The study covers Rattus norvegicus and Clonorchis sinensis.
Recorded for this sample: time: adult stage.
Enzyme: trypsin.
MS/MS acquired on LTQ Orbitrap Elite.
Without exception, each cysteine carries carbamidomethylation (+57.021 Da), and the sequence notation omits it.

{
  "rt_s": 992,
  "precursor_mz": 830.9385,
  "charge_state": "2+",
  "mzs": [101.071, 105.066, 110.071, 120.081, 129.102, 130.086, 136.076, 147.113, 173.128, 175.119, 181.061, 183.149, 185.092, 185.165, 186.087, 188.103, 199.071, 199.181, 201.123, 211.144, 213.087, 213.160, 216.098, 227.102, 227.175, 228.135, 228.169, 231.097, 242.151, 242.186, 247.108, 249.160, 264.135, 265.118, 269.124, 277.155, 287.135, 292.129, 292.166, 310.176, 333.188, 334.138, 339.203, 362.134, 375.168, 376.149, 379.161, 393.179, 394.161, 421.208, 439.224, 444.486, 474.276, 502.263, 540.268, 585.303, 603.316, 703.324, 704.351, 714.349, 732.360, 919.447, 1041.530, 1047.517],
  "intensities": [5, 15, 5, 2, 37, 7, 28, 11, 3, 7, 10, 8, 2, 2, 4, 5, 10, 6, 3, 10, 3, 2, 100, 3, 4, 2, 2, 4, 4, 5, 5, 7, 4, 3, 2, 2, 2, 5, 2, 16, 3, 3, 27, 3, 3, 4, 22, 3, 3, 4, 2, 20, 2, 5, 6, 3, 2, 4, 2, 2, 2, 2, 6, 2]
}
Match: SQYLKPLQYTEYK
Confidence: very high
Mods: none
Molecular formula: C78H117N17O23
Calculated mass: 1659.8508 Da
Share of listed intensity explained: 76%
Bond coverage: 8 of 12
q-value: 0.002
Measured neutral mass: 1659.862 Da
Peptide ends: one end was not made by the enzyme
Peak annotations: immonium Q 101.071, y1-H2O 129.102, y1-NH3 130.086, immonium Y 136.076, y1 147.113, internal-PL-CO 183.149, a2 188.103, b2-NH3 199.071, internal-PL 211.144, internal-TE-H2O 213.087, b2 216.098, internal-TE 231.097, internal-LQ 242.151, internal-LK 242.186, internal-YT-H2O 247.108, internal-YL-CO 249.160, internal-QY-CO 264.135, internal-YT 265.118, internal-YL 277.155, internal-QY 292.129, y2-H2O 292.166, y2 310.176, internal-PLQ 339.203, b3-NH3 362.134, internal-QYT-H2O 375.168, internal-YTE-H2O 376.149, b3 379.161, internal-QYT 393.179, internal-YTE 394.161, y3-H2O 421.208, y3 439.224, internal-PLQY 502.263, y4 540.268, b5-NH3 603.316, y5 703.324, internal-PLQYTE 732.360, y8 1041.530